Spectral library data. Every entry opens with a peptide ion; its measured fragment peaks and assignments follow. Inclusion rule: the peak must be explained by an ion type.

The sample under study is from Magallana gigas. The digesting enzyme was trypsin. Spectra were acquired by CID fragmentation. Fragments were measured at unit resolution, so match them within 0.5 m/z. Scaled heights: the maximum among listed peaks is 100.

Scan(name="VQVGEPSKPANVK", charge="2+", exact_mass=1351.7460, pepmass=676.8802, peaks=[
    (840.5,100,"y8"),
    (563.6,73,"y11^2"),
    (1026.6,34,"y10"),
    (667.8,29,"parent-18^2"),
    (841.6,26,"y8 iso1"),
    (528.4,26,"y5"),
    (1125.6,26,"y11"),
    (513.2,12,"b5"),
    (1027.6,11,"y10 iso1"),
    (1126.7,11,"y11 iso1"),
    (228.2,10,"b2 or y2-18"),
    (1206.6,9,"b12"),
    (420.9,8,"y8^2"),
    (822.6,8,"y8-18"),
    (627.4,7,"y12^2"),
    (327.2,7,"b3"),
    (495.3,6,"b5-18"),
    (969.5,6,"y9"),
    (1107.6,5,"b11"),
    (211.1,4,"b2-17")
])
Estimated probability: 0.99

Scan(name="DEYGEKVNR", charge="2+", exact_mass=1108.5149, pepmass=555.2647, peaks=[
    (433.3,100,"y7^2"),
    (546.7,79,"parent-18^2"),
    (489.0,50,"y8-18^2"),
    (702.5,43,"y6"),
    (497.9,39,"y8^2"),
    (516.4,30,"y4"),
    (388.3,15,"y3"),
    (245.1,14,"b2"),
    (703.5,12,"y6 iso1"),
    (865.4,11,"y7"),
    (289.3,10,"y2"),
    (517.4,9,"y4 iso1"),
    (645.5,8,"y5"),
    (217.1,6,"a2"),
    (866.5,5,"y7 iso1"),
    (351.9,5,"y6^2"),
    (465.4,4,"b4"),
    (175.2,4,"y1"),
    (594.3,4,"b5"),
    (821.3,3,"b7"),
    (646.6,3,"y5 iso1"),
    (685.5,3,"y6-17")
])
Estimated probability: 0.99